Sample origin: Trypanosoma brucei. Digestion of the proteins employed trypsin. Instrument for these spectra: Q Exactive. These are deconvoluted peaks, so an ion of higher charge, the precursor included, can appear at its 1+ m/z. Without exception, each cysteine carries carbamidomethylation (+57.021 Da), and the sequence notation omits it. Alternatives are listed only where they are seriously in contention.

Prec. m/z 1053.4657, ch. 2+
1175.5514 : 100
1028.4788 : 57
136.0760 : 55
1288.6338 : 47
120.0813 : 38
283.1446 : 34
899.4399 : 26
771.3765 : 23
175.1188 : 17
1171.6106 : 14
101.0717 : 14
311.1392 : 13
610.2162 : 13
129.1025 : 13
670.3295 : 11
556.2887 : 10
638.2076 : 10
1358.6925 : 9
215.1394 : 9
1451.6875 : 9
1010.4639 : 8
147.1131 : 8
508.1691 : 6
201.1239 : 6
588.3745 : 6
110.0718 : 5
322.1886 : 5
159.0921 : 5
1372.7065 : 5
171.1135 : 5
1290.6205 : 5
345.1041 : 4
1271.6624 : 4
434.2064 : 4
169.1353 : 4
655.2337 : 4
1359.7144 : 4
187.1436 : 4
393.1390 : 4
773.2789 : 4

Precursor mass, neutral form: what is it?
Take the m/z, subtract 1.00728, multiply what remains by 2, and you get 2104.917 Da.

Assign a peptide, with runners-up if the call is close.
YFDDNYLFEQTNSFFR
Chance of being right: 99%
Close rivals: none

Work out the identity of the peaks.
y1 (175.12), y2 (322.19), y4 (556.29), y5 (670.33), y6 (771.38), y7 (899.44), y8 (1028.48), y9 (1175.55), y10 (1288.63), y11 (1451.69), b2 (311.14), b5 (655.23), y8-H2O (1010.46), b5-NH3 (638.21), a2 (283.14), int. DDN (345.10), int. DNY (393.14), int. DDNY (508.17), imm. Q (101.07), imm. F (120.08), imm. Y (136.08)

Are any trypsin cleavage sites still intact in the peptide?
No missed sites.

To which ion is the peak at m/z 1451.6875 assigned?
The ion y11 gives the peak at m/z 1451.6875; it corresponds to the last 11 residues (YLFEQTNSFFR), charge 1+.

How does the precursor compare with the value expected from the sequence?
The error is +0.1 ppm relative to the theoretical m/z of 1053.4656.

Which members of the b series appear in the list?
b2 and b5.